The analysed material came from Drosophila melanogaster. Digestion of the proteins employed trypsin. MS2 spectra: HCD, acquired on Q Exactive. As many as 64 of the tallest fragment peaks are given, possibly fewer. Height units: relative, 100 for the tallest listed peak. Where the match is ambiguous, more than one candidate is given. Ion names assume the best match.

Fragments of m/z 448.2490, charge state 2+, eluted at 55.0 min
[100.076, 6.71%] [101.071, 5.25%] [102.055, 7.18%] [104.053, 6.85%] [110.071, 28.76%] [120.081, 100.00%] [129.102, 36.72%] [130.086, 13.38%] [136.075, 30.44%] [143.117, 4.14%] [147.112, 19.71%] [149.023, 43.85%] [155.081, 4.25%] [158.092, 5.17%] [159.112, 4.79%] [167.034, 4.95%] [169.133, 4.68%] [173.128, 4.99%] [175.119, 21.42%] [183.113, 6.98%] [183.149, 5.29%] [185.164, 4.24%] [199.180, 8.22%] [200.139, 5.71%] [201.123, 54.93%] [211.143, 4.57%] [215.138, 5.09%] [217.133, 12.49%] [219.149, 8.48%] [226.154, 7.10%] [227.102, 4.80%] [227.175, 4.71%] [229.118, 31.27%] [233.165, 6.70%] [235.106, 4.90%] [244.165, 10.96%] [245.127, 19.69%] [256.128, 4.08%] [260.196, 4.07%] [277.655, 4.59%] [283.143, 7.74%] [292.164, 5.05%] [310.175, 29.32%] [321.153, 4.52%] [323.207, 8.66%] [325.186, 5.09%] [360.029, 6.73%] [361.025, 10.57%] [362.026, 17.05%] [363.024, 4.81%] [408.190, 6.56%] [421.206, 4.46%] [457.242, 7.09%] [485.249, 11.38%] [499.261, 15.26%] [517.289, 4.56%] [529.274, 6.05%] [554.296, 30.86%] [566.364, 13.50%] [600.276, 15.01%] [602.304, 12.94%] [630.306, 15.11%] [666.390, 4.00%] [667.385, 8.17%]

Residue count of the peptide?
A total of 7 residues.

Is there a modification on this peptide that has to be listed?
Modifications to report: none.

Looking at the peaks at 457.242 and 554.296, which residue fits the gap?
That is a gap of 97.054, so it matches proline (P) (residue mass 97.053).

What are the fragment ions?
- 102.055: Imm-E
- 120.081: Imm-F
- 129.102: y1-H2O+
- 130.086: y1-NH3+
- 136.075: Imm-Y
- 147.112: y1+
- 201.123: a2+
- 229.118: b2+
- 277.655: y4++
- 292.164: y2-H2O+
- 310.175: y2+
- 408.190: internal PFY
- 457.242: y3+
- 554.296: y4+
- 667.385: y5+

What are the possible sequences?
VEIPFYK (0.98)

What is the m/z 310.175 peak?
At m/z 310.175 the ion is y2+, which denotes the last 2 residues (YK), charge 1+.